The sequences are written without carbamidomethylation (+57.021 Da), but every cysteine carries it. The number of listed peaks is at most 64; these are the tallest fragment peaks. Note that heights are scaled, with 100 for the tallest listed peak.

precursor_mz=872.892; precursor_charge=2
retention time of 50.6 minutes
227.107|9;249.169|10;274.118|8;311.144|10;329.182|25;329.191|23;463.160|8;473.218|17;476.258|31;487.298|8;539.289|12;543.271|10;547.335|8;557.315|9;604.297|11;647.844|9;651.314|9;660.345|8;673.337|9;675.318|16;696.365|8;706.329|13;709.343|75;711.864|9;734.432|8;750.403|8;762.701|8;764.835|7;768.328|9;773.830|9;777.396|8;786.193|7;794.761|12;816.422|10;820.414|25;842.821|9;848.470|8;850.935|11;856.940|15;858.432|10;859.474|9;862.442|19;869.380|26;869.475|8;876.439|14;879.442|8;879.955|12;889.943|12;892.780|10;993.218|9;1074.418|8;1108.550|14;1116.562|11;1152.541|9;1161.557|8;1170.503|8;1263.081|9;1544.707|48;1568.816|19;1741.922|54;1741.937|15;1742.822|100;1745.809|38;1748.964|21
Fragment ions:
y6 709.343
y12 1544.707
b4 476.258
y7 869.380
b3 329.191
b7 876.439
b7-18 858.432
b5-18 557.315
b6-17 673.337
y9 1170.503
Ranked matches:
- TVQFVDWCPTGFKC (fairly confident, 85%)
Modified residues: only the fixed ones; Formula: C79H113N19O22S2; Explained intensity: 25%; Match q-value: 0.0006; Peptide ends: one end was not made by the enzyme; Stretches of unproven order: T1-V2, D6-W7, P9-C14

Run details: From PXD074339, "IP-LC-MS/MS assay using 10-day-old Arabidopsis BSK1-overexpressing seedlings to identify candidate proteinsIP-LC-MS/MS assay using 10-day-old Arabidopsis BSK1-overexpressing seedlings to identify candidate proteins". Biological source: Arabidopsis thaliana. The sample: material: seedlings; time: 10 days; extract: anti-GFP immunoprecipitation. Proteins were digested with trypsin. Recorded with CID fragmentation (instrument: timsTOF Pro).